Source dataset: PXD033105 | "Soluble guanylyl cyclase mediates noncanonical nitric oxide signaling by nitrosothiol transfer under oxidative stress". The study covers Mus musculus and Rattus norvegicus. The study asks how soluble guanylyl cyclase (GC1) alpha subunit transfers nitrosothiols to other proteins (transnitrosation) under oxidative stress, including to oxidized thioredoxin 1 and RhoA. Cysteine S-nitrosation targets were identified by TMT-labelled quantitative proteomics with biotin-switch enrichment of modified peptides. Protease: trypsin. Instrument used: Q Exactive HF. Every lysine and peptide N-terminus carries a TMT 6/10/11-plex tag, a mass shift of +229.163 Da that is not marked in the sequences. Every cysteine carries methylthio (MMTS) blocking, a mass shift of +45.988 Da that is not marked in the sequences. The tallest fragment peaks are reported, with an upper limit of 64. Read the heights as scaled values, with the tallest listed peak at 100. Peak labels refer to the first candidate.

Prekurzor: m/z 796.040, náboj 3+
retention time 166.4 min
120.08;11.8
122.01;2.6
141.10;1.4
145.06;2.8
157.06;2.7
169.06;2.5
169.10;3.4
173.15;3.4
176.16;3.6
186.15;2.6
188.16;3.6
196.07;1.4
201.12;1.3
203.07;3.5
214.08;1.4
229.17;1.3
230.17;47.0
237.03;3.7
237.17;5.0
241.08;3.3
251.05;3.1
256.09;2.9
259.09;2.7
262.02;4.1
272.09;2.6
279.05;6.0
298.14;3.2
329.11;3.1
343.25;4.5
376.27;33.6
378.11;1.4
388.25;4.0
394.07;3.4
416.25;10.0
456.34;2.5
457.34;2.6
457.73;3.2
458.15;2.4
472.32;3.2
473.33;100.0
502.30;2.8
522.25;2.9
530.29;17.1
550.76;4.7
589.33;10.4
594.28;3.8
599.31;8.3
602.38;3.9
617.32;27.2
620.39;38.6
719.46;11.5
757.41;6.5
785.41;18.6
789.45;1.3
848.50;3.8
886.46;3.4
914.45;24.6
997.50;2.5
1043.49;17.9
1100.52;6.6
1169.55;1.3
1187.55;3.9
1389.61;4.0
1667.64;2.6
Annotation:
120.08	immonium F
141.10	internal PA-CO
145.06	internal GS
169.10	internal PA
203.07	internal SD
230.17	tag ion
237.17	y2++
241.08	internal EE-H2O
251.05	internal CE-CO
259.09	internal EE
279.05	internal CE
298.14	internal PAE
376.27	y1
378.11	internal CEV
388.25	a1
394.07	internal DCE
416.25	b1
473.33	y2
502.30	a2
530.29	b2
589.33	a3
599.31	b3-H2O
602.38	y3-H2O
617.32	b3
620.39	y3
719.46	y4
757.41	a5
785.41	b5
848.50	y5
886.46	a6
914.45	b6
997.50	y6
1043.49	b7
1100.52	b8
1169.55	b9-H2O
1187.55	b9
1389.61	b11
1667.64	b13
Possible peptides:
1. WNSPAEEGSSDCEVFPK (confidence 99%)
Modifications: only the fixed ones; Formula: C98[13C]8H158N22[15N]2O34S2; Calculated monoisotopic mass: 2385.1023 Da; Explained intensity: 86%; Bonds covered: 14 of 16; Observed mass: 2385.098 Da; Residues the ladder does not order: P4-A5, S10-D11